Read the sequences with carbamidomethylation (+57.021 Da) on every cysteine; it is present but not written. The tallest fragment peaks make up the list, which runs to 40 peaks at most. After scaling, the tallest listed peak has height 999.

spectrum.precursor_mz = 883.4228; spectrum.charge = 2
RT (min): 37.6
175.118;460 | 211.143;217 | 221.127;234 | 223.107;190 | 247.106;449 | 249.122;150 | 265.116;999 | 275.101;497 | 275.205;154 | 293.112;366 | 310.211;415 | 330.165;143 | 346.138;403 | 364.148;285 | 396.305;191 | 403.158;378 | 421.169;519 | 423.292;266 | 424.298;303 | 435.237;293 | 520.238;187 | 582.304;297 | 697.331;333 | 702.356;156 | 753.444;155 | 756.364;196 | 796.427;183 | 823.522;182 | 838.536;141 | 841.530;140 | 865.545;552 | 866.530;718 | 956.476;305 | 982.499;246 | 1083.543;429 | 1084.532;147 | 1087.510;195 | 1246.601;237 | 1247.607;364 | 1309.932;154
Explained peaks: 275.205 y2+; 435.237 y3+; 582.304 y4+; 697.331 y5+; 982.499 y8+; 1083.543 y9+; 1246.601 y10+; 293.112 b2+; 364.148 b3+; 421.169 b4+; 520.238 b5+; 275.101 b2-H2O+; 346.138 b3-H2O+; 403.158 b4-H2O+; 265.116 a2+; 330.165 internal TID
Call: [Acetyl]-SYAGVYTATIDFCKK
Probability correct: 85%
PTMs: acetylation on the N-terminus; Molecular formula: C80H120N18O25S; Theoretical neutral mass: 1764.8393 Da; Matched intensity: 47%; Bond coverage: 10 of 14; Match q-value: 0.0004; From protein: Isocitrate dehydrogenase [NADP] (Fjoh_2181, A5FHV4); Protein positions: 380-394; Species: Flavobacterium johnsoniae

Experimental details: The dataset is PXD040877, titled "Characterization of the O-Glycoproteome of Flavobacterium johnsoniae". The origin of the sample is Flavobacterium johnsoniae UW101. Sample conditions: strain: UW101; material: soluble fraction; extract: SDS-PAGE gel bands, trypsin digest. The peptides come from proteins digested with trypsin. These spectra were measured on Orbitrap Fusion Lumos.